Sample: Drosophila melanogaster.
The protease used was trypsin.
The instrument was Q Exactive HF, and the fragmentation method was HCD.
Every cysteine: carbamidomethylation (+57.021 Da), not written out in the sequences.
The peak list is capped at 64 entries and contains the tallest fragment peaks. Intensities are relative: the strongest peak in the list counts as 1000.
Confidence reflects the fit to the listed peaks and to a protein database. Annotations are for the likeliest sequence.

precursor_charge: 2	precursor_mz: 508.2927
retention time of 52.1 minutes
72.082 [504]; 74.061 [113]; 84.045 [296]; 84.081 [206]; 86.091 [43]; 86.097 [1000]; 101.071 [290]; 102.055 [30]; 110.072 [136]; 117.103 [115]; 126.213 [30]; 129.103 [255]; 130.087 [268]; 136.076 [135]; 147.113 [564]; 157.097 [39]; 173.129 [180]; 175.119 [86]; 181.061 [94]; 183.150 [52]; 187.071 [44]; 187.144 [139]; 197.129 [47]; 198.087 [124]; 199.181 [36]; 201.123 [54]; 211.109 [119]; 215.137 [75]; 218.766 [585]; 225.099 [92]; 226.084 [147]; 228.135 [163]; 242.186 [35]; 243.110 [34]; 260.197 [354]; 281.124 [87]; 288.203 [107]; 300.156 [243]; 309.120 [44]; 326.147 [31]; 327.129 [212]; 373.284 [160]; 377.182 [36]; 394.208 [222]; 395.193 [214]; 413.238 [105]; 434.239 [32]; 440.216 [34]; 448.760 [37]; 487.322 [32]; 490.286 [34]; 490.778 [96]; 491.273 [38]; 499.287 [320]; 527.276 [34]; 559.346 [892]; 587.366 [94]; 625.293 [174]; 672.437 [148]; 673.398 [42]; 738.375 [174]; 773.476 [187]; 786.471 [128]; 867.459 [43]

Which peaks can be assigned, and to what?
147.113 -> y1 +K, 260.197 -> y2 +L, 373.284 -> y3 +L, 559.346 -> y5 +GE, 672.437 -> y6 +I, 773.476 -> y7 +T, 243.110 -> b2 +QN, 129.103 -> y1-H2O, 130.087 -> y1-NH3, 242.186 -> y2-H2O, 225.099 -> b2-H2O, 226.084 -> b2-NH3, 326.147 -> b3-H2O, 327.129 -> b3-NH3, 440.216 -> b4-NH3, 625.293 -> b6-H2O, 738.375 -> b7-H2O, 101.071 -> a1, 499.287 -> precursor-H2O^2, 187.071 -> internal-GE, 187.144 -> internal-TI-CO, 197.129 -> internal-TI-H2O, 215.137 -> internal-TI, 300.156 -> internal-IGE, 413.238 -> internal-IGEL, 74.061 -> immonium T, 84.045 -> immonium E-H2O, 84.081 -> immonium K-NH3, 86.097 -> immonium L/I, 102.055 -> immonium E

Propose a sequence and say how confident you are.
QNTIGELLK
How sure: 99%

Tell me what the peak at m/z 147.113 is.
The ion y1 gives the peak at m/z 147.113; it corresponds to the last residue (K), charge 1+.

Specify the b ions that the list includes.
b2.

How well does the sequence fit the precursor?
theoretical_mz=508.2928; error=-0.1 ppm.